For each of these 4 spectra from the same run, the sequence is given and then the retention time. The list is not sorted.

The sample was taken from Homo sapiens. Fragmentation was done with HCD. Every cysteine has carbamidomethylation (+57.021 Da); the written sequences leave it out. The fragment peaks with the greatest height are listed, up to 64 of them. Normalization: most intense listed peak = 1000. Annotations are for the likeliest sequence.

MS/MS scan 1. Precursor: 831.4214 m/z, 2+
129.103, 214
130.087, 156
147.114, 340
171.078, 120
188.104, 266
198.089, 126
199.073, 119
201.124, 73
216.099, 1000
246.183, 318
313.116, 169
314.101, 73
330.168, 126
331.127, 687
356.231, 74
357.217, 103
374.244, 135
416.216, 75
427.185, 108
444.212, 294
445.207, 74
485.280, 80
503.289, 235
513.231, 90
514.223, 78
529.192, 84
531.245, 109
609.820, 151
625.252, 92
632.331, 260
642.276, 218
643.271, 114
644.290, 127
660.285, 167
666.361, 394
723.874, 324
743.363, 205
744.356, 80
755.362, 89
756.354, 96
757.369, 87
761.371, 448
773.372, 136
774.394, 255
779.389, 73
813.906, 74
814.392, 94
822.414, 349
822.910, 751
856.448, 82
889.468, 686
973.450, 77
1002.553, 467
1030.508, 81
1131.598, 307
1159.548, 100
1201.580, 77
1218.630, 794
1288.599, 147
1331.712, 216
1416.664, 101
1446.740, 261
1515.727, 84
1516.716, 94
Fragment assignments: 147.114 (y(1)), 246.183 (y(2)), 374.244 (y(3)), 503.289 (y(4)), 632.331 (y(5)), 761.371 (y(6)), 889.468 (y(7)), 1002.553 (y(8)), 1131.598 (y(9)), 1218.630 (y(10)), 609.820 (y(10)++), 1331.712 (y(11)), 666.361 (y(11)++), 1446.740 (y(12)), 723.874 (y(12)++), 774.394 (y(13)++), 216.099 (b(2)), 331.127 (b(3)), 444.212 (b(4)), 531.245 (b(5)), 660.285 (b(6)), 773.372 (b(7)), 1030.508 (b(9)), 1159.548 (b(10)), 1288.599 (b(11)), 1416.664 (b(12)), 1515.727 (b(13)), 129.103 (y(1)-H2O), 130.087 (y(1)-NH3), 356.231 (y(3)-H2O), 357.217 (y(3)-NH3), 485.280 (y(4)-H2O), 743.363 (y(6)-H2O), 198.089 (b(2)-H2O), 199.073 (b(2)-NH3), 313.116 (b(3)-H2O), 314.101 (b(3)-NH3), 427.185 (b(4)-NH3), 513.231 (b(5)-H2O), 514.223 (b(5)-NH3), 642.276 (b(6)-H2O), 755.362 (b(7)-H2O), 188.104 (a(2)), 416.216 (a(4)), 822.414 (parent-H2O++), 822.910 (parent-NH3++), 201.124 (internal LS), 330.168 (internal TDL)
Best hit: NTDLSEIKEEEQVK
Match confidence: firm
Runners-up: n/a
tR = 38.2 min

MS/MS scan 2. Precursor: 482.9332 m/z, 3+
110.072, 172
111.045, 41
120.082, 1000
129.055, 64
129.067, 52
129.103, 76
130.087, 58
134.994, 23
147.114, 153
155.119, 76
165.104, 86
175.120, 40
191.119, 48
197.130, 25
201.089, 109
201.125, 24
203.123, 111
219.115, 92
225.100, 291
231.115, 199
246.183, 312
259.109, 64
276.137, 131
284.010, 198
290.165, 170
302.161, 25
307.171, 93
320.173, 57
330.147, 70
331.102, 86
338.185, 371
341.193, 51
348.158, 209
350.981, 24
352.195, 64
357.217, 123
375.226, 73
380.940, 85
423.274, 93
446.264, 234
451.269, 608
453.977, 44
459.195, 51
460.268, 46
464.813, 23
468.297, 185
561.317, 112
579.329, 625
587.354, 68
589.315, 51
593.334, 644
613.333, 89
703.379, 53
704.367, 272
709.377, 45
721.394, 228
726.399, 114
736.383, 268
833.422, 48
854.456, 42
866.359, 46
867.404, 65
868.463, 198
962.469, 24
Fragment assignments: 147.114 (y(1)), 246.183 (y(2)), 375.226 (y(3)), 446.264 (y(4)), 593.334 (y(5)), 721.394 (y(6)), 868.463 (y(7)), 225.100 (b(2)), 338.185 (b(3)), 451.269 (b(4)), 579.329 (b(5)), 290.165 (b(5)++), 726.399 (b(6)), 854.456 (b(7)), 129.103 (y(1)-H2O), 130.087 (y(1)-NH3), 357.217 (y(3)-H2O), 703.379 (y(6)-H2O), 704.367 (y(6)-NH3), 352.195 (y(6)-H2O++), 320.173 (b(3)-H2O), 561.317 (b(5)-H2O), 709.377 (b(6)-NH3), 423.274 (a(4)), 191.119 (internal FA-CO), 201.089 (internal AE), 201.125 (internal SI), 219.115 (internal FA), 276.137 (internal QF), 330.147 (internal FAE-H2O), 348.158 (internal FAE), 110.072 (imm. H), 120.082 (imm. F)
Best hit: HSILQFQFAEVK
Match confidence: firm
Runners-up: n/a
tR = 51.3 min

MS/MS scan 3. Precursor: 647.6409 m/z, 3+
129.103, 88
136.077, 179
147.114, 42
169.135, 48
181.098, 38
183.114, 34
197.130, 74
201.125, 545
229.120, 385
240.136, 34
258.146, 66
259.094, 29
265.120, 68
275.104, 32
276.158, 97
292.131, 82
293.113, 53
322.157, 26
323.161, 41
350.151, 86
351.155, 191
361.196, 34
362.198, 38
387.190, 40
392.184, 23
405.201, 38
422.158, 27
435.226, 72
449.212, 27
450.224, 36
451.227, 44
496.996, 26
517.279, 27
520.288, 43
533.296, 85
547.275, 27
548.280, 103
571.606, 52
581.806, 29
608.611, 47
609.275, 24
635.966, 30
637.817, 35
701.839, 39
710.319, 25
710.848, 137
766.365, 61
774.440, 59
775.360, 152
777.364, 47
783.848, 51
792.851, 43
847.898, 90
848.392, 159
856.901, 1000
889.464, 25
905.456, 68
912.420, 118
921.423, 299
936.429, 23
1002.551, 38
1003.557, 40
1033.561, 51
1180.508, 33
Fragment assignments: 147.114 (y(1)), 276.158 (y(2)), 405.201 (y(3)), 533.296 (y(4)), 777.364 (y(6)), 905.456 (y(7)), 1033.561 (y(8)), 517.279 (y(8)++), 581.806 (y(9)++), 710.848 (y(11)++), 856.901 (y(13)++), 571.606 (y(13)+++), 921.423 (y(14)++), 229.120 (b(2)), 392.184 (b(3)), 129.103 (y(1)-H2O), 258.146 (y(2)-H2O), 387.190 (y(3)-H2O), 637.817 (y(10)-NH3++), 701.839 (y(11)-H2O++), 766.365 (y(12)-H2O++), 847.898 (y(13)-H2O++), 848.392 (y(13)-NH3++), 912.420 (y(14)-H2O++), 201.125 (a(2)), 259.094 (internal EE), 265.120 (internal EY-CO), 275.104 (internal EY-H2O), 293.113 (internal EY), 422.158 (internal EYE), 136.077 (imm. Y)
Best hit: VEYEEEEKKEDKEEK
Match confidence: firm
Runners-up: n/a
tR = 38.9 min

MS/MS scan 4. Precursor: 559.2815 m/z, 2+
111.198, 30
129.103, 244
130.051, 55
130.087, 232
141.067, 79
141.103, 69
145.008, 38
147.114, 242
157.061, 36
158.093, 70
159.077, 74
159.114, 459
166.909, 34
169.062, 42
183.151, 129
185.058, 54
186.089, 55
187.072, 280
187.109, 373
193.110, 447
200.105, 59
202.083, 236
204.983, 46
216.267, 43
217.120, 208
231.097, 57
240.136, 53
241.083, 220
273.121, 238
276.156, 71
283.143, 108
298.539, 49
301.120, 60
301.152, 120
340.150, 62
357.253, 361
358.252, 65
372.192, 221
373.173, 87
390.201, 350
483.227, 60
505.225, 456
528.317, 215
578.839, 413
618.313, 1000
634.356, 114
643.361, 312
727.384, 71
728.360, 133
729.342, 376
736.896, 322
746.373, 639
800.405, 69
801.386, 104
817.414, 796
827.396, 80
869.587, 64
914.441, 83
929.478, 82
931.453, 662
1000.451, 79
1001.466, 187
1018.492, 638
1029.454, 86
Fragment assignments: 147.114 (y(1)), 276.156 (y(2)), 390.201 (y(3)), 505.225 (y(4)), 618.313 (y(5)), 746.373 (y(6)), 817.414 (y(7)), 931.453 (y(8)), 1018.492 (y(9)), 187.109 (b(2)), 301.152 (b(3)), 372.192 (b(4)), 728.360 (b(7)), 129.103 (y(1)-H2O), 130.087 (y(1)-NH3), 373.173 (y(3)-NH3), 729.342 (y(6)-NH3), 914.441 (y(8)-NH3), 1001.466 (y(9)-NH3), 283.143 (b(3)-H2O), 483.227 (b(5)-NH3), 159.114 (a(2)), 158.093 (internal NA-CO), 186.089 (internal NA), 200.105 (internal AQ), 202.083 (internal SN), 273.121 (internal SNA)
Best hit: VSNAQLDNEK
Match confidence: firm
Runners-up: n/a
tR = 28.8 min